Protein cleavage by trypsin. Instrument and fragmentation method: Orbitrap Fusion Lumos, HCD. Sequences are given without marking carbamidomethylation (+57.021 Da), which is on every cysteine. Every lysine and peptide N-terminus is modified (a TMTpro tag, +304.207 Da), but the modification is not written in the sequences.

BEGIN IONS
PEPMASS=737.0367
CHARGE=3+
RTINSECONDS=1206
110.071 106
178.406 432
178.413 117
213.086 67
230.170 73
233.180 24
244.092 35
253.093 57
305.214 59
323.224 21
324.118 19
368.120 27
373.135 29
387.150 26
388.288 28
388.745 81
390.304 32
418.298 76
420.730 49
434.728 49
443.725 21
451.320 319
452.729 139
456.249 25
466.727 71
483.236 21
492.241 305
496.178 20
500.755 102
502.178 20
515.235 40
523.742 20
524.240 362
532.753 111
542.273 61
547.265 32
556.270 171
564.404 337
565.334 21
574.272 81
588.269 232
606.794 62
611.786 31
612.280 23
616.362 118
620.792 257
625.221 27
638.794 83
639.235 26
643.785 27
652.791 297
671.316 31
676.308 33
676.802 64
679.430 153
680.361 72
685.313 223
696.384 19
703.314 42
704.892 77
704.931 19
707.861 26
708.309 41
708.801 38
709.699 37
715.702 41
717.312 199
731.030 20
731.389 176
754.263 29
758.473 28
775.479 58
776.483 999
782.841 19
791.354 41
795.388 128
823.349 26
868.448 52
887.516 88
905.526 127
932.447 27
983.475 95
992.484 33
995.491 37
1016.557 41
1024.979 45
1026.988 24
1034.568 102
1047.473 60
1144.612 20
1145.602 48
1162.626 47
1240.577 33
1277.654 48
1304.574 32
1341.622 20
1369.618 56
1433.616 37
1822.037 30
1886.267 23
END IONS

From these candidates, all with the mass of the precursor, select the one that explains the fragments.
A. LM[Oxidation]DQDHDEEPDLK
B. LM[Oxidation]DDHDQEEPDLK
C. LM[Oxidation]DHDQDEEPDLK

The answer is LM[Oxidation]DDHDQEEPDLK, option B. Compare the matched b and y ions: 16 for A, 24 for B and 19 for C.

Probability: 99%
Assignments: {"110.071": "imm H", "213.086": "int PD", "244.092": "int DQ", "253.093": "int DH", "305.214": "intact tag", "368.120": "int DDH", "373.135": "int DQE", "387.150": "int QEE", "388.745": "y4++", "390.304": "a1", "418.298": "b1", "451.320": "y1", "466.727": "b5++", "496.178": "int DHDQ", "502.178": "int DQEE", "515.235": "b6-H2O++", "524.240": "b6++", "564.404": "y2", "565.334": "b2", "588.269": "b7++", "616.362": "b3-CH4SO", "643.785": "b8-H2O++", "652.791": "b8++", "679.430": "y3", "680.361": "b3", "707.861": "y9++", "708.309": "b9-H2O++", "708.801": "b9-NH3++", "715.702": "parent-CH4SO+++", "717.312": "b9++", "731.030": "parent-H2O+++", "731.389": "b4-CH4SO", "758.473": "y4-H2O", "776.483": "y4", "795.388": "b4", "823.349": "b11++", "868.448": "b5-CH4SO", "887.516": "y5-H2O", "905.526": "y5", "932.447": "b5", "983.475": "b6-CH4SO", "1016.557": "y6-H2O", "1034.568": "y6", "1047.473": "b6", "1144.612": "y7-H2O", "1145.602": "y7-NH3", "1162.626": "y7", "1240.577": "b8-CH4SO", "1277.654": "y8", "1304.574": "b8", "1369.618": "b9-CH4SO", "1433.616": "b9"}